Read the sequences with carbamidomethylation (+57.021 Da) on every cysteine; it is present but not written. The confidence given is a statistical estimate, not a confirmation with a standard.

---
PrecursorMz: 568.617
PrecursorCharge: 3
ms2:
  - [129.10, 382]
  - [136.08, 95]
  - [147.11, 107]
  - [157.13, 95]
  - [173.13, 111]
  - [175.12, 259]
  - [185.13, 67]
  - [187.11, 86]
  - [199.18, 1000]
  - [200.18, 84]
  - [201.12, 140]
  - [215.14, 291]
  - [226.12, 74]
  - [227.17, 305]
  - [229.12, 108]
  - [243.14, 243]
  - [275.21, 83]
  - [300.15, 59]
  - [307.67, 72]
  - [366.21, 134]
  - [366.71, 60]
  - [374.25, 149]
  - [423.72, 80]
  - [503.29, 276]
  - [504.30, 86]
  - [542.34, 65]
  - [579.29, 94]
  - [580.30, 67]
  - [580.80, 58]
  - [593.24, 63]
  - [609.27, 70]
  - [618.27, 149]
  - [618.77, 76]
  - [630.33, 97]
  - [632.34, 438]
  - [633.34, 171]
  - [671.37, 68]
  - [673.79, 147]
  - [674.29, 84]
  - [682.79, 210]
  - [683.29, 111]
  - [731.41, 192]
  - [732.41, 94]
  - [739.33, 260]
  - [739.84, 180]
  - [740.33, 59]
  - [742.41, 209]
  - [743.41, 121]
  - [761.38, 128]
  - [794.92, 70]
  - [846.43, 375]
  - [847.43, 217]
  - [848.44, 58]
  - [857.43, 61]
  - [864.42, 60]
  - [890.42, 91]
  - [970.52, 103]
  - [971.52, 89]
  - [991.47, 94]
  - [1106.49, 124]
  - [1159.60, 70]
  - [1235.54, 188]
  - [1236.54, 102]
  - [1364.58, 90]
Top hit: IINKVYY(+79.97)Y(+79.97)RLAK
Est. probability: 0.80
Lower-ranked matches: IINKVY(+79.97)Y(+79.97)YRLAK [0.05]
Localization is not certain.
Measured neutral mass: 1702.829 Da
Ion assignments, assuming the first: 129.10 y1-H2O | 136.08 Y immonium | 147.11 y1 | 199.18 a2 | 201.12 y2-NH3 | 227.17 b2 | 366.21 b6++ | 618.27 y8++ | 682.79 y9++ | 731.41 b6 | 732.41 b6 isotope | 739.33 y10++ | 1235.54 y8 | 1236.54 y8 isotope

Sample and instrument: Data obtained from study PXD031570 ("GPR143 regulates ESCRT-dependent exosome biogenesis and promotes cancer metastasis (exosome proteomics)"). Sample origin: Homo sapiens. Sample details: strain: MCF7; material: exosomes. The peptides were measured on Q Exactive. Fragment tolerance: 0.5 m/z.